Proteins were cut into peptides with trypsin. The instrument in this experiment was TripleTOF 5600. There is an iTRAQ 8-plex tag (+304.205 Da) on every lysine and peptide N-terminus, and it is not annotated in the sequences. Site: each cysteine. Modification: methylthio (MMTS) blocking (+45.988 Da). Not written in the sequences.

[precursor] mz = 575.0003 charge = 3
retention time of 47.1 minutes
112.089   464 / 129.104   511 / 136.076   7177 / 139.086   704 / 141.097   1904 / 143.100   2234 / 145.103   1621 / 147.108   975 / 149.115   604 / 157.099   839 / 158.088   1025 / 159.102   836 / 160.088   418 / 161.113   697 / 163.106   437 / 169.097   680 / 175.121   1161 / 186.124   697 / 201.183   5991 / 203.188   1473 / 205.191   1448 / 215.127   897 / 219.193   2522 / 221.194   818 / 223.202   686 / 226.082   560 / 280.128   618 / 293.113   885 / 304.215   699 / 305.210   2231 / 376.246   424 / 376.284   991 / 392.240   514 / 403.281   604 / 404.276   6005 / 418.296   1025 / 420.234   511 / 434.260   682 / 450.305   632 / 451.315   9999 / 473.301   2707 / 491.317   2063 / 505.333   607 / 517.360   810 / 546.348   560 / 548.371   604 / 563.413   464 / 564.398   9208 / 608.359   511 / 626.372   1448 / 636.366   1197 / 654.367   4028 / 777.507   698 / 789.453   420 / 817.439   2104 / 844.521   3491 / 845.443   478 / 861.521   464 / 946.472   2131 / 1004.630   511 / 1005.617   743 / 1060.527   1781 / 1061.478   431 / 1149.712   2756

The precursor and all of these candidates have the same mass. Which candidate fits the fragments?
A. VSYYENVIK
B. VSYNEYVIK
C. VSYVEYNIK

A, VSYYENVIK.

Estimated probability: 0.99
Fragment ions:
  136.076 imm(Y)
  293.113 internal YE
  305.210 tag ion
  376.284 a1
  404.276 b1
  451.315 y1
  473.301 b2-H2O
  491.317 b2
  564.398 y2
  626.372 a3
  636.366 b3-H2O
  654.367 b3
  777.507 y4
  817.439 b4
  946.472 b5
  1060.527 b6